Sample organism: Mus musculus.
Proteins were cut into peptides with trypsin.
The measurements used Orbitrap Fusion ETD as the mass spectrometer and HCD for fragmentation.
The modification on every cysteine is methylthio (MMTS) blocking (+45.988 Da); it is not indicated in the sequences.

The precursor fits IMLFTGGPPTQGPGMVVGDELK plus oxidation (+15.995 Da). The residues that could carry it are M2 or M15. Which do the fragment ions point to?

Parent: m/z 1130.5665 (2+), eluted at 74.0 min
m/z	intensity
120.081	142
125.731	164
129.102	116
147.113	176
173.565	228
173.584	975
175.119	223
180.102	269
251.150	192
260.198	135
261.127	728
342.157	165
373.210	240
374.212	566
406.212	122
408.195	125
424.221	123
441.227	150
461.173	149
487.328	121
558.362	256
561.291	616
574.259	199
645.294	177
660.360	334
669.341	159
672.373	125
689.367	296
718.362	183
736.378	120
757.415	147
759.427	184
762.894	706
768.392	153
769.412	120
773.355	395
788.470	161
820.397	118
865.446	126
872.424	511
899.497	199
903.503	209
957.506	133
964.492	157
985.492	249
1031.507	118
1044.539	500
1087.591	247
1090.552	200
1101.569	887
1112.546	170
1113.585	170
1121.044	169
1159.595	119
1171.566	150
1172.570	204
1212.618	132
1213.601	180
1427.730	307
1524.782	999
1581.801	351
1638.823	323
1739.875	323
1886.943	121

The modification is placed on M2, which gives IM(+15.99)LFTGGPPTQGPGMVVGDELK. M2 accounts for b2 at 261.127, y11 at 1101.569 and y15 at 1524.782, which M15 cannot do.

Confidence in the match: confident, 99%
Marked peaks: 120.081 imm F; 129.102 y1-H2O; 147.113 y1; 260.198 y2; 261.127 b2; 374.212 b3; 408.195 internal M(+15.99)LF; 424.221 internal PPTQ; 561.291 y5; 660.360 y6; 672.373 b7-CH4SO; 718.362 b7-H2O; 736.378 b7; 759.427 y7; 762.894 y15^2; 1044.539 y10; 1101.569 y11; 1159.595 b11; 1427.730 y14; 1524.782 y15; 1581.801 y16; 1638.823 y17; 1739.875 y18; 1886.943 y19